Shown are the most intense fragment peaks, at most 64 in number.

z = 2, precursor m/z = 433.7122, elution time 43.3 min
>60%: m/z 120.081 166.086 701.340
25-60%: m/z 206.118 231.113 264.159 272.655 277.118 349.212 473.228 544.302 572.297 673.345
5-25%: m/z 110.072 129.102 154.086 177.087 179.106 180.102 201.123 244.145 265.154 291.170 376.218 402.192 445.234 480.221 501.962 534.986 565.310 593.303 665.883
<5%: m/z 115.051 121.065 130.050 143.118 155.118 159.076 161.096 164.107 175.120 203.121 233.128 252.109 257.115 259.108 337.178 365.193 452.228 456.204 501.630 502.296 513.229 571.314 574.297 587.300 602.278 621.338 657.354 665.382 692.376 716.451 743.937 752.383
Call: GGMRAVEF, 0.99
Error: -2.0 ppm | Share of listed intensity explained: 56% | Protein match: Transitional endoplasmic reticulum ATPase (VCP, P55072) | Protein positions: 156-163 | Protein's organism: Homo sapiens | Precursor neutral mass: 865.410 Da | Order not shown by the fragments: none
Peaks accounted for: 115.051 = b2+ | 120.081 = imm F | 166.086 = y1+ | 277.118 = y2-H2O+ | 402.192 = b4+ | 445.234 = a5+ | 456.204 = b5-NH3+ | 473.228 = b5+ | 544.302 = a6+ | 572.297 = b6+ | 621.338 = y5+ | 673.345 = a7+ | 701.340 = b7+ | 752.383 = y6+

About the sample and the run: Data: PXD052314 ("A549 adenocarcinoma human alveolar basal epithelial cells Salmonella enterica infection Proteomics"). The study's record names Escherichia coli and Homo sapiens. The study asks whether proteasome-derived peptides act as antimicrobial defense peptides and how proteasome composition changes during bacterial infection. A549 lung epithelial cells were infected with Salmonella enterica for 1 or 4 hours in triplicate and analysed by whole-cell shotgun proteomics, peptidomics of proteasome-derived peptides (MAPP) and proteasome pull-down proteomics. The sample: strain: A549; material: cells. Sample preparation did not include digestion with a protease. Acquisition details: instrument Orbitrap Exploris 480, fragmentation HCD.